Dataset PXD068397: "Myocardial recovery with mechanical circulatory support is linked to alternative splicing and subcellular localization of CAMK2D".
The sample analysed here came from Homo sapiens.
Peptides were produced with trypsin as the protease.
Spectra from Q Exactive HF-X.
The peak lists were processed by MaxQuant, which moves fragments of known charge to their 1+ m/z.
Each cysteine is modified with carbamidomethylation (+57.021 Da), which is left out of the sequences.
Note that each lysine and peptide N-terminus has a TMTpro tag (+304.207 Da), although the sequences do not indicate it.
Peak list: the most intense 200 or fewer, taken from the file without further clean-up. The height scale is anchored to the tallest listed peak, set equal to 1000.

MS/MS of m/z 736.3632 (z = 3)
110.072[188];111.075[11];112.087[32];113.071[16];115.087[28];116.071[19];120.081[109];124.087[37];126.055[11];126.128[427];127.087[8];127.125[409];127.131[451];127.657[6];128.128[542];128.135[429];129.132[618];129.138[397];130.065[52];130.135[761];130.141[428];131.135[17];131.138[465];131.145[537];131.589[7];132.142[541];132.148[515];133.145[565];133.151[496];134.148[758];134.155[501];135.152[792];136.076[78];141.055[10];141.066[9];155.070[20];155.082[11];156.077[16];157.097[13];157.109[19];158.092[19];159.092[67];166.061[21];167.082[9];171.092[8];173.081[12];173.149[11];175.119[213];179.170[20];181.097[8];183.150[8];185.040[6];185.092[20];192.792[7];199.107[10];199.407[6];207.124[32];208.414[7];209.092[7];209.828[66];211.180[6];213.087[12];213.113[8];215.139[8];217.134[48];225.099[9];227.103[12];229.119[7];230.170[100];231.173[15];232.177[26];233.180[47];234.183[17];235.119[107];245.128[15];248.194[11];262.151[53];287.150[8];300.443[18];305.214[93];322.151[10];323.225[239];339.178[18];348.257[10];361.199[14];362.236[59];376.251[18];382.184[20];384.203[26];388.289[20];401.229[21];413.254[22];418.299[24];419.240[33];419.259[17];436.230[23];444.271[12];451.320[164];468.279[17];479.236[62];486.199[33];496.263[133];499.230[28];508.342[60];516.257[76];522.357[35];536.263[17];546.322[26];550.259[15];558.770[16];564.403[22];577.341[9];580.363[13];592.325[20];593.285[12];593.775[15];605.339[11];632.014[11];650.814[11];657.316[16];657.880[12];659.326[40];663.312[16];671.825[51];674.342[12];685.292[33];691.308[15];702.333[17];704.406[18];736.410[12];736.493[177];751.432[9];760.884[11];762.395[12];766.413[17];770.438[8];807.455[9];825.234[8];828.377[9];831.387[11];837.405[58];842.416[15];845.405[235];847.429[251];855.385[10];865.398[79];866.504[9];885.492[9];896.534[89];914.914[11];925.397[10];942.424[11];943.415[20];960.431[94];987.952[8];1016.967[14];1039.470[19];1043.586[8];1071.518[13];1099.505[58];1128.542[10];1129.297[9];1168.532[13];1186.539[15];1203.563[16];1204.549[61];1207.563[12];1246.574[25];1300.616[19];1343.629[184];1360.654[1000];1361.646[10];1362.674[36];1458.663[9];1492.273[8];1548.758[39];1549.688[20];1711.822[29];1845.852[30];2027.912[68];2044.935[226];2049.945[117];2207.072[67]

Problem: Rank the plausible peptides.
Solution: GPSWDPFRDWYPHSR
Certainty: firm

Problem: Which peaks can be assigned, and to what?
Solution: 110.072: imm H, 111.075: imm H iso1, 112.087: imm R-17, 120.081: imm F, 126.128: reporter ion, 127.125: reporter ion, 127.131: reporter ion, 128.128: reporter ion, 128.135: reporter ion, 129.132: reporter ion, 129.138: reporter ion, 130.135: reporter ion, 130.141: reporter ion, 131.135: reporter ion, 131.138: reporter ion, 131.145: reporter ion, 132.142: reporter ion, 132.148: reporter ion, 133.145: reporter ion, 133.151: reporter ion, 134.148: reporter ion, 134.155: reporter ion, 135.152: reporter ion, 136.076: imm Y, 157.097: int PS-28, 157.109: y1-18, 158.092: y1-17, 159.092: imm W, 167.082: int PS-18, 175.119: y1, 185.092: int PS, 207.124: int PH-28, 213.087: int DP, 225.099: int HS, 235.119: int PH, 245.128: y2-17, 262.151: y2, 305.214: tag ion, 322.151: int PHS, 362.236: b1, 382.184: y3-17, 401.229: int PFR, 479.236: y4-17, 486.199: int PSWD, 496.263: y4, 516.257: int DPFR, 546.322: b3, 550.259: y8-17^2, 558.770: y8^2, 659.326: y5, 671.825: y10-18^2, 702.333: int PFRDW, 828.377: y6-17, 831.387: y12^2, 845.405: y6, 847.429: b5, 865.398: int PFRDWY, 914.914: y14-17^2, 942.424: y7-18, 960.431: y7, 1099.505: y8-17, 1246.574: y9-17, 1343.629: y10-17, 1360.654: y10, 1362.674: b9, 1458.663: y11-17, 1548.758: b10, 1711.822: b11, 1845.852: y14, 2207.072: prec

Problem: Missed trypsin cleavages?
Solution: Missed after R8; count 1.